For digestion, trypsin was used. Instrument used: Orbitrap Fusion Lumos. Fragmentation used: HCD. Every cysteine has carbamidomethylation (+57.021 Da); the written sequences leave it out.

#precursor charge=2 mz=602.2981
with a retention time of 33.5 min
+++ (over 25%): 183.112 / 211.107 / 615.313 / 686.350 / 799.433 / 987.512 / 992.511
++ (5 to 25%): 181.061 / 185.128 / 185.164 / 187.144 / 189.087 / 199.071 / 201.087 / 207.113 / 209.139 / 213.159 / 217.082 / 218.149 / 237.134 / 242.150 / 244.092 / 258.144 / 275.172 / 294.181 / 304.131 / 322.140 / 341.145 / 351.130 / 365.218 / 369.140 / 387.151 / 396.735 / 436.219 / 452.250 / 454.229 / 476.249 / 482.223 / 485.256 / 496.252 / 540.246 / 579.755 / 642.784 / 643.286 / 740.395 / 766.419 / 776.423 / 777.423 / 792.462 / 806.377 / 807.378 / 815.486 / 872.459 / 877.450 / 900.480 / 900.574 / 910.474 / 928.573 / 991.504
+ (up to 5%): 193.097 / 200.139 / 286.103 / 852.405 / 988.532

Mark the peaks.
y2 +AK 218.149
y3 +F 365.218
y4 +S 452.250
y5 +Y 615.313
y6 +A 686.350
y7 +I 799.433
y8 +T 900.480
y9 +S 987.512
b2 +ES 217.082
y2-H2O 200.139
y9-H2O++ 485.256
b2-H2O 199.071
b3-H2O 286.103
b4-H2O 387.151
a2 189.087
AYS-H2O internal 304.131
AYS internal 322.140

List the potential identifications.
* ESSTIAYSFAK (99%)